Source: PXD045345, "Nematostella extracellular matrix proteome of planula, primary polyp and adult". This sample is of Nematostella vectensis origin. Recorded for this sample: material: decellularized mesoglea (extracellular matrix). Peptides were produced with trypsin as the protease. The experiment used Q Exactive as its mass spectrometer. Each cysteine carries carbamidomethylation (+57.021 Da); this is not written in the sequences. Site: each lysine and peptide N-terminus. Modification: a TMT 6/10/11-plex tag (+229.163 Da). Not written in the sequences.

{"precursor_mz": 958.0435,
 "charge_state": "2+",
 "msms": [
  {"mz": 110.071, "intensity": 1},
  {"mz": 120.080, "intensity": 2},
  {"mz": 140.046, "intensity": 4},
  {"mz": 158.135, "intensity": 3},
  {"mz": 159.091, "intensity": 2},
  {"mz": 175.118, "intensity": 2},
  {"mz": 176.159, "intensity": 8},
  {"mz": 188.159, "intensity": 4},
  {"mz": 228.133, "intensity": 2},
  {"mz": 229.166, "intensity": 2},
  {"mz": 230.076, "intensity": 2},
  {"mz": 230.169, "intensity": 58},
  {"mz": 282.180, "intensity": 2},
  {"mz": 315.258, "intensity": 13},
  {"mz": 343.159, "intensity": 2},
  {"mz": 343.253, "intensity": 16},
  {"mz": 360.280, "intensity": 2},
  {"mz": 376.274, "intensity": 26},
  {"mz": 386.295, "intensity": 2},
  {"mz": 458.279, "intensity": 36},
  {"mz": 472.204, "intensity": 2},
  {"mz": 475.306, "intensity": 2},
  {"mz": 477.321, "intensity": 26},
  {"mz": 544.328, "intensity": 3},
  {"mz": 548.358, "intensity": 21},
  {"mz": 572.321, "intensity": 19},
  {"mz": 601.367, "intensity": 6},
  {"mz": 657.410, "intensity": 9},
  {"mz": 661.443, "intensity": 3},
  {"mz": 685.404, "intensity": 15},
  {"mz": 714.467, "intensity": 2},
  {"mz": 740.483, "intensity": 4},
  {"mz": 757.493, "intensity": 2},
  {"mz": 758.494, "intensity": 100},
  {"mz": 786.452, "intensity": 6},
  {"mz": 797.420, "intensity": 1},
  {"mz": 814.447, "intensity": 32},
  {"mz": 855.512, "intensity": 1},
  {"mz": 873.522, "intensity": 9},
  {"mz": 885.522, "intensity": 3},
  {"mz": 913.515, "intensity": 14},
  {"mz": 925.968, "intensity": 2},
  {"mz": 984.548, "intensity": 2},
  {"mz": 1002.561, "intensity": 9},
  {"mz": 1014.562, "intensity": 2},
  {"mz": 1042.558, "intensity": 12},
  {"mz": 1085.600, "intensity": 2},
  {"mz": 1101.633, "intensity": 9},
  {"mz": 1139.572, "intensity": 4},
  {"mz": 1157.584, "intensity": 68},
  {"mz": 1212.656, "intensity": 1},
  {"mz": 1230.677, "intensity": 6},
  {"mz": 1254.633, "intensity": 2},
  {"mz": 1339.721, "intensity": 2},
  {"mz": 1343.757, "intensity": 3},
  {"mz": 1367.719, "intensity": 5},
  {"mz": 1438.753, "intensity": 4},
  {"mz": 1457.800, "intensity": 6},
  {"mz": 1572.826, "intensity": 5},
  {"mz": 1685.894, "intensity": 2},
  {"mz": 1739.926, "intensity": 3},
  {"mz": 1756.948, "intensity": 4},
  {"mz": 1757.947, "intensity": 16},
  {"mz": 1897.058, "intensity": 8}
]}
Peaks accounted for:
- y(1), 376.27
- y(2), 477.32
- y(3), 548.36
- y(4), 661.44
- y(5), 758.49
- y(6), 873.52
- y(7), 1002.56
- y(8), 1101.63
- y(9), 1230.68
- y(10), 1343.76
- y(11), 1457.80
- y(12), 1572.83
- b(1), 343.25
- b(2), 458.28
- b(3), 572.32
- b(4), 685.40
- b(5), 814.45
- b(6), 913.52
- b(7), 1042.56
- b(8), 1157.58
- b(9), 1254.63
- b(10), 1367.72
- b(11), 1438.75
- y(5)-H2O, 740.48
- y(6)-H2O, 855.51
- y(7)-H2O, 984.55
- y(9)-H2O, 1212.66
- b(5)-NH3, 797.42
- b(8)-H2O, 1139.57
- a(1), 315.26
- a(3), 544.33
- a(4), 657.41
- a(5), 786.45
- a(6), 885.52
- a(7), 1014.56
- a(10), 1339.72
- internal-NL, 228.13
- internal-DN, 230.08
- internal-PLA, 282.18
- internal-DNL, 343.16
- internal-DNLE, 472.20
- intact tag, 230.17
Best hit: IDNLEVEDPLATK (high, 99%)
Molecular formula: C79[13C]8H145N17[15N]2O28; Precursor mass error: +0.5 ppm; Cleavages seen: 12 of 12; Organism: Nematostella vectensis; Order not shown by the fragments: none